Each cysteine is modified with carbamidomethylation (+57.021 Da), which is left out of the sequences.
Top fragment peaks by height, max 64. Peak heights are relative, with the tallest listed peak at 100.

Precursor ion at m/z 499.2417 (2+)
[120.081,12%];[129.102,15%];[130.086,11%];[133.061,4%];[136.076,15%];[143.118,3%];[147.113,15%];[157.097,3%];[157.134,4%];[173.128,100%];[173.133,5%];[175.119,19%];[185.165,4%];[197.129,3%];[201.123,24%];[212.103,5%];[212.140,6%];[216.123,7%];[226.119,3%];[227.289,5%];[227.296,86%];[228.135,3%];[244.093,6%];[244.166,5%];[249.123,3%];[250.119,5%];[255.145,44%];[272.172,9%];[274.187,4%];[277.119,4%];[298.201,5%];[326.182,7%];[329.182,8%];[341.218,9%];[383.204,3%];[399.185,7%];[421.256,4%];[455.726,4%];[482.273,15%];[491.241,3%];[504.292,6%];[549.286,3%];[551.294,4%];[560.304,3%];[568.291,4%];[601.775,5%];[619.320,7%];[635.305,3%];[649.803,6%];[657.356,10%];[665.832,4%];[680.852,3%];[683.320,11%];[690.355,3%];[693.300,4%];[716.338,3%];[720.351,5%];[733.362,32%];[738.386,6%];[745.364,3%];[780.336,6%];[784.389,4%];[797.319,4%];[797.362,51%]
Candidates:
  SLNDM[Oxidation]FVR	firm
Modified residues: oxidation on M5
Elemental formula: C42H68N12O14S
Share of listed intensity explained: 42%
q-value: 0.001
Protein: Glypican-6 (GPC6, Q9Y625)
Residues: 119-126
Neutral mass: 996.469 Da
Order taken from the database: none
Matched peaks:
120.081  imm(F)
173.128  a2
175.119  y1
201.123  b2
274.187  y2
399.185  y6 2+
421.256  y3
455.726  y7 2+
504.292  y4-CH4SO
568.291  y4
619.320  y5-CH4SO
683.320  y5
733.362  y6-CH4SO
780.336  y6-NH3
797.362  y6

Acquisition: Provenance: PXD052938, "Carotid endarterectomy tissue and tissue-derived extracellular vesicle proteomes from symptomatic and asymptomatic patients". The material is from Homo sapiens. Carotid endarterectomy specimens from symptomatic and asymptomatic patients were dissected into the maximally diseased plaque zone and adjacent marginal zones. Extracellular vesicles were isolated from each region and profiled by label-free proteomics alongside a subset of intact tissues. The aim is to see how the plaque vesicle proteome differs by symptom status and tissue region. The proteins underwent trypsin digestion. Instrument = Orbitrap Exploris 480; fragmentation = HCD.